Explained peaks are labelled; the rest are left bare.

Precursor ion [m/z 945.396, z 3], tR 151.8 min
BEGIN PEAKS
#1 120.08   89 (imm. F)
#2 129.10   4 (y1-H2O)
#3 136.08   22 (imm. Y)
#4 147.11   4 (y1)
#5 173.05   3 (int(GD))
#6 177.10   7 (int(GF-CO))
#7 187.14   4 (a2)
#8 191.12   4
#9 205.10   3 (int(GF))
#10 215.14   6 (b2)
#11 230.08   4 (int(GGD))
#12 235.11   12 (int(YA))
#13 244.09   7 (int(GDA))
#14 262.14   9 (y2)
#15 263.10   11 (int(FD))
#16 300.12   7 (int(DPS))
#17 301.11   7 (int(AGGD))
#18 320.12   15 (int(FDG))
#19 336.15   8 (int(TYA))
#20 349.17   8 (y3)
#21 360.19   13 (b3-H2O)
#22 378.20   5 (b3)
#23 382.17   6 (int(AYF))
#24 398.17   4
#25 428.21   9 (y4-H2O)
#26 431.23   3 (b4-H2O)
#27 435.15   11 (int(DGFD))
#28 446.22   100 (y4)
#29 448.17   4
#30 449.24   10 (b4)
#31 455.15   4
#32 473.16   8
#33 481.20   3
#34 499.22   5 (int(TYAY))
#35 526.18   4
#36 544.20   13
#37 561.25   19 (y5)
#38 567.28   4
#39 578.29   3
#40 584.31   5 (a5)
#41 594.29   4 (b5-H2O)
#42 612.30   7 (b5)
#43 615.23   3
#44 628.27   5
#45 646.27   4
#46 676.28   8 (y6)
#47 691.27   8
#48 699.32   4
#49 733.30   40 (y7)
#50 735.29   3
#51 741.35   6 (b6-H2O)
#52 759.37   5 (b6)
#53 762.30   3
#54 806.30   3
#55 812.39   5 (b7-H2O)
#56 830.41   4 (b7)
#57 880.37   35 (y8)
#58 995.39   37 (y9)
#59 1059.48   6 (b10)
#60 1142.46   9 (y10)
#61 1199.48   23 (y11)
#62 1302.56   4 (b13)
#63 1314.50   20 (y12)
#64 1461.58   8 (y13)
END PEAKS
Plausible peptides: {"LTYAYFAGGDAGDAFDGFDFGDDPSDK": 0.99}
Mods: none; Chemical formula: C128H168N28O46; Calculated monoisotopic mass: 2833.1668 Da; Backbone bonds with an ion: 21 of 26; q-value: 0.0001; Source protein: Fibrinogen gamma chain (FGG, P02679); Location: 302-328; Protein's organism: Homo sapiens; Neutral mass: 2833.166 Da; Order not fixed by the main ion series: L1-T2, G8-D10, A11-D13

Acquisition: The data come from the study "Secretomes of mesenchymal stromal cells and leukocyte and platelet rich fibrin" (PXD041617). The biological source of the sample is Homo sapiens. Sample details: material: L-PRF conditioned medium; extract: conditioned medium, 3 kDa ultrafiltration. Digestion of the proteins employed trypsin. Note that the data were acquired on LTQ Orbitrap Elite with HCD fragmentation.